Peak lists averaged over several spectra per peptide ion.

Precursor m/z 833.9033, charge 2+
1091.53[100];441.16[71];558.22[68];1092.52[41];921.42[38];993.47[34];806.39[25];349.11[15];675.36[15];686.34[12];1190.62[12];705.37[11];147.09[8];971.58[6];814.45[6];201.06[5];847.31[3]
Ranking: {"Q[Gln->pyro-Glu]YTTVVADTGDIAAMK": "confident"}
Modified residues: cyclisation to pyroglutamate on Q1
Molecular formula: C72H115N17O26S
From protein: Transaldolase B (talB, P0A870)
Position in protein: 10-25
Species: Escherichia coli
Residues the ladder does not order: Q1-T4, G10-A13, A14-M15
Fragment assignments: 147.09 [y1], 349.11 [y3], 558.22 [b5-H2O], 675.36 [b6], 705.37 [y7], 806.39 [y8], 921.42 [y9], 1091.53 [y11], 1092.52 [y11 iso1], 1190.62 [y12]

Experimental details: Sample: Escherichia coli. The data were collected using HCD fragmentation. MS2 resolution: low (0.5 m/z tolerance).